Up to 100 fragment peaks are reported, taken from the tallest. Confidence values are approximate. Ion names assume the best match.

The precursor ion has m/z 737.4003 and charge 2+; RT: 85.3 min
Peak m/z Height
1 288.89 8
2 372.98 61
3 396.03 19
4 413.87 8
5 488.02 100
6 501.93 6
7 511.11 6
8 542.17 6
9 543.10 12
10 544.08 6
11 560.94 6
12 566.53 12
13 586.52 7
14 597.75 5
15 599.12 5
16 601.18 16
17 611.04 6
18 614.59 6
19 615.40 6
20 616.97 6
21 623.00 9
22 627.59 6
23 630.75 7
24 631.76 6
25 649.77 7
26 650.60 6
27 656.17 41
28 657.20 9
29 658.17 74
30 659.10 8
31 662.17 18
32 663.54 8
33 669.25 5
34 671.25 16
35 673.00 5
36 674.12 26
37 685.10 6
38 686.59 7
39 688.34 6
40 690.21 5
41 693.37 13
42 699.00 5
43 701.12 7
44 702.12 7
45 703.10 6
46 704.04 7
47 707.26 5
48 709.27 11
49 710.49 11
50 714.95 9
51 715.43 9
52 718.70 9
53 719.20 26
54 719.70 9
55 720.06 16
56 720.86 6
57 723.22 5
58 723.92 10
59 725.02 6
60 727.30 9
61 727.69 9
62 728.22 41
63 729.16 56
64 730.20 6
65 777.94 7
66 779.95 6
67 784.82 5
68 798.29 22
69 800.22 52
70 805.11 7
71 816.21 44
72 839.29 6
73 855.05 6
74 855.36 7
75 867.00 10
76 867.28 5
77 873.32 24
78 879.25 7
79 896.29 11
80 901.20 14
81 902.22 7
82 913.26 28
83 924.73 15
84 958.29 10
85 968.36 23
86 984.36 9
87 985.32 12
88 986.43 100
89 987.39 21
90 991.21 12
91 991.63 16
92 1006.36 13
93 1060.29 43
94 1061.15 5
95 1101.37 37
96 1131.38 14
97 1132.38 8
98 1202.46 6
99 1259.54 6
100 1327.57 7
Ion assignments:
* 372.98 = y3+
* 396.03 = b5-H2O+
* 488.02 = y4+
* 543.10 = b6-H2O+
* 601.18 = y5+
* 656.17 = b7-H2O+
* 657.20 = b7-H2O+ iso1
* 658.17 = y6+
* 659.10 = y6+ iso1
* 674.12 = b7+
* 727.30 = b8-H2O+
* 728.22 = parent-H2O++
* 729.16 = y7+
* 730.20 = y7+ iso1
* 798.29 = b9-H2O+
* 800.22 = y8+
* 816.21 = b9+
* 855.36 = b10-H2O+
* 873.32 = b10+
* 896.29 = y9-NH3+
* 913.26 = y9+
* 968.36 = b11-H2O+
* 986.43 = b11+
* 987.39 = b11+ iso1
* 1060.29 = y10+
* 1061.15 = y10+ iso1
* 1101.37 = b12+
* 1131.38 = y11+
* 1132.38 = y11+ iso1
* 1202.46 = y12+
* 1327.57 = b14+
Rank 1: SIAAAFIAAGIDPEK, 0.99
Calculated monoisotopic mass: 1472.7875 Da
Mass error: -1.0 ppm
Bond coverage: 11 of 14
Observed mass: 1472.786 Da

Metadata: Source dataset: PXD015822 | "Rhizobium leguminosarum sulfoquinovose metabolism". Sample origin: Rhizobium cf. leguminosarum. Conditions of this sample: material: whole cell lysate; treatment: sulfoquinovose. Proteins were cut into peptides with trypsin. Run on LTQ Orbitrap Elite, fragmented with CID. Fragment tolerance: 0.5 m/z.